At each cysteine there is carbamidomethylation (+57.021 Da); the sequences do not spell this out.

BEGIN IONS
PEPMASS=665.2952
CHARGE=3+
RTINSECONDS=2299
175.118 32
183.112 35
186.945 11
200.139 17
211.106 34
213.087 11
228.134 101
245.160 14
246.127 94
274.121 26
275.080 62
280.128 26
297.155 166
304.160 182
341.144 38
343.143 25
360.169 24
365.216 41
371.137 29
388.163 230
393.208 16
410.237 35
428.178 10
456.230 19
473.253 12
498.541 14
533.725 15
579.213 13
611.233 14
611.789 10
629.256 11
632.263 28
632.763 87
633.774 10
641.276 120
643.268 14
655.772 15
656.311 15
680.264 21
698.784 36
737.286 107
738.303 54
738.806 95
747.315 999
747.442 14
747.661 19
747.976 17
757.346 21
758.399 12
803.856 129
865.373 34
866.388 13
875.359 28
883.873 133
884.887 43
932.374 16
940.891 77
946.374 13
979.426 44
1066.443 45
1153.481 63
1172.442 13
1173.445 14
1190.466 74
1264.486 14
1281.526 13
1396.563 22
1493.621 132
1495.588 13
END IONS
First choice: INCIPDQSSNKGTCDER - almost certain, 99%
Chemical formula: C77H128N26O32S2
Calculated monoisotopic mass: 1992.8629 Da
Share of listed intensity explained: 80%
Protein: Sucrase-isomaltase, intestinal (Mgam, A0A571BF69)
Peak annotations:
175.118 → y1
200.139 → a2
211.106 → b2-NH3
213.087 → PD internal
228.134 → b2
246.127 → CI-CO internal
274.121 → CI internal
275.080 → NC internal
304.160 → y2
341.144 → PDQ internal
360.169 → a3
371.137 → b3-NH3
388.163 → b3
428.178 → PDQS internal
533.725 → y9++
579.213 → y4
632.263 → y11-H2O++
632.763 → y11-NH3++
641.276 → y11++
680.264 → y5
698.784 → y12++
737.286 → y6
738.303 → y13-H2O++
738.806 → y13-NH3++
747.315 → y13++
803.856 → y14++
865.373 → y7
875.359 → y15-NH3++
883.873 → y15++
932.374 → y16-NH3++
940.891 → y16++
979.426 → y8
1066.443 → y9
1153.481 → y10
1281.526 → y11
1396.563 → y12
1493.621 → y13

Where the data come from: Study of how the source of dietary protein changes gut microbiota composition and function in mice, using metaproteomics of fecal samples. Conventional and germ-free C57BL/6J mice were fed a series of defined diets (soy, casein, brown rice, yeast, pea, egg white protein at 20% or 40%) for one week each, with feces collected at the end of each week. Recorded for this sample: strain: C57BL/6J; material: feces; treatment: 20% casein protein diet. Cleaved with trypsin. MS/MS on Q Exactive HF, fragmentation by HCD.